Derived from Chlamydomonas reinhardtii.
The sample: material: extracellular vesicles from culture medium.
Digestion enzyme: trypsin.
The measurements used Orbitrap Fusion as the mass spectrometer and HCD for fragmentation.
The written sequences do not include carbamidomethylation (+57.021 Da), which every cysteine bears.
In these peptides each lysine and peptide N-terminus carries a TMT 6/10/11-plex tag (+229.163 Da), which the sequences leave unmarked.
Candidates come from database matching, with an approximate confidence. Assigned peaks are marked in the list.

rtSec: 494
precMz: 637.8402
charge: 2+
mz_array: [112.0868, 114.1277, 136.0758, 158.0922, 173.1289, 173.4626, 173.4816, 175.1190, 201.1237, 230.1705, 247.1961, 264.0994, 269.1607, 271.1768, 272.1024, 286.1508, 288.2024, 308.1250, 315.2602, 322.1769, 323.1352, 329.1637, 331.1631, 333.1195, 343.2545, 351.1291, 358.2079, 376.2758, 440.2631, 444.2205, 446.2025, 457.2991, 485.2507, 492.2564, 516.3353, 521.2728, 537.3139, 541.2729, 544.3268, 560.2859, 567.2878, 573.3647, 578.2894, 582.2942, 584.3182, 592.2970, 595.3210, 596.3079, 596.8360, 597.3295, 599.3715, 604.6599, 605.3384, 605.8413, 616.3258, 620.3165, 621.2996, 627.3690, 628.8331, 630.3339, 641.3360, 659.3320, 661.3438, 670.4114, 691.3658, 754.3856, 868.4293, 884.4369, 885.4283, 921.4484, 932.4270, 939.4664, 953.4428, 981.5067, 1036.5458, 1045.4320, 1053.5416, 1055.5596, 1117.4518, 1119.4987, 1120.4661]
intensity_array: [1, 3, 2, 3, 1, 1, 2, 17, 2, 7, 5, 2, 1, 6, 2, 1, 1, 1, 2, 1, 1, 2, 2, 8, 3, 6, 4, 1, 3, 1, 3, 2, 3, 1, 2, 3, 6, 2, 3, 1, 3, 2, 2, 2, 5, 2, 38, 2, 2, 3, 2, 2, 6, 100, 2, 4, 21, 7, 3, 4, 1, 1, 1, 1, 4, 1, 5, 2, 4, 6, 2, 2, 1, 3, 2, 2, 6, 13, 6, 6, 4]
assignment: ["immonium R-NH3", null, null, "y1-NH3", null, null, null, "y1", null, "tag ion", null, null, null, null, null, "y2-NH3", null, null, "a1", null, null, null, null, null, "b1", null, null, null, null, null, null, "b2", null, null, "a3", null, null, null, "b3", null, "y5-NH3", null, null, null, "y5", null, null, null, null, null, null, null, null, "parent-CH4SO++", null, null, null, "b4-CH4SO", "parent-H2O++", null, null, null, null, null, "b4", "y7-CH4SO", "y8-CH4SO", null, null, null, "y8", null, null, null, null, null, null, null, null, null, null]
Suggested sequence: LNSM(ox)PPSQR, probability 0.90
Molecular formula: C50[13C]4H92N15[15N]O17S
Bond coverage: 5 of 8
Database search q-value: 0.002
Protein match: Intraflagellar transport protein 74 (IFT74, Q6RCE1)
Organism: Chlamydomonas reinhardtii